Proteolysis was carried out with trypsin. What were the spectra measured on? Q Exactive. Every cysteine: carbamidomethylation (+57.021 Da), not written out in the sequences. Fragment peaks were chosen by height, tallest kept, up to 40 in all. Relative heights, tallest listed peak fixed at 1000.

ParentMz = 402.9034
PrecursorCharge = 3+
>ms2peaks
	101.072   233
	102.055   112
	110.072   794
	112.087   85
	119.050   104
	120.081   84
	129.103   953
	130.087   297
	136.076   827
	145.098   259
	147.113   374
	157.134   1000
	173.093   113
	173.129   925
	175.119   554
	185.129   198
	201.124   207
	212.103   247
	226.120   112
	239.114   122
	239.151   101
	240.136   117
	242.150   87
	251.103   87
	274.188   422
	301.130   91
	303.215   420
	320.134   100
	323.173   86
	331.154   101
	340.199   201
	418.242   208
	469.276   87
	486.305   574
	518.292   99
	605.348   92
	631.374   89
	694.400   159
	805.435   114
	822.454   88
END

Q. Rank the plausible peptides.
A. ALSIQAHPNKK
Certainty: 99%
Competing matches: none in contention

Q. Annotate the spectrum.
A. [(147.113, "y1"), (486.305, "y4"), (694.400, "y6"), (822.454, "y7"), (185.129, "b2"), (129.103, "y1-H2O"), (130.087, "y1-NH3"), (469.276, "y4-NH3"), (805.435, "y7-NH3"), (157.134, "a2"), (340.199, "int(PNK)"), (101.072, "Q immonium"), (110.072, "H immonium")]